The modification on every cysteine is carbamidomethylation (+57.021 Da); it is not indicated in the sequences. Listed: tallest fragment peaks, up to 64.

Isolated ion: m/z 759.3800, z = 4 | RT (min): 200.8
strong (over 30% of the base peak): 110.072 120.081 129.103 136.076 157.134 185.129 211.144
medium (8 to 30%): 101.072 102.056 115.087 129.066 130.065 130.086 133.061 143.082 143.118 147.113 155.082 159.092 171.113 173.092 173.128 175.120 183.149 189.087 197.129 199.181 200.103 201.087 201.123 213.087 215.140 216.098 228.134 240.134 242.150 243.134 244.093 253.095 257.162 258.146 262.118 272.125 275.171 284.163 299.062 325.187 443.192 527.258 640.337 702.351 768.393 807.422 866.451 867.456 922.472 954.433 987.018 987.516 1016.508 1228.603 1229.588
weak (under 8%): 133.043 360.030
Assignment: IAAEFNTLYHWHPLLPDTFQIHDQK
Match probability: 90%
Monoisotopic mass: 3033.5137 Da
Error: -7.5 ppm
Bond coverage: 8 of 24
Source protein: Prostaglandin G/H synthase 2 (PTGS2, P35354)
Position in protein: 363-387
Residues the ladder does not order: I1-A2, A3-L15, P16-D17, T18-F19, H22-D23
Assignments: 120.081 = immonium F, 129.103 = y1-H2O, 110.072 = immonium H, 185.129 = b2, 157.134 = a2, 136.076 = immonium Y, 159.092 = immonium W, 527.258 = y4, 102.056 = immonium E, 147.113 = y1, 1228.603 = y10, 101.072 = immonium Q, 258.146 = y2-NH3, 640.337 = y5, 1016.508 = y8, 130.086 = y1-NH3, 257.162 = y2-H2O, 275.171 = y2, 768.393 = y6, 702.351 = int. PDTFQI, 272.125 = int. AAE

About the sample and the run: Species of origin: Homo sapiens. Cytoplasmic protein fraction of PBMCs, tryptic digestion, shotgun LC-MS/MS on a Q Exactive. Conditions of this sample: material: peripheral blood mononuclear cells; treatment: inflammatory stimulation; extract: cytoplasmic protein fraction; method: Q Exactive, shotgun LC-MS/MS. The protein sample was treated with trypsin for digestion. Fragmentation | HCD.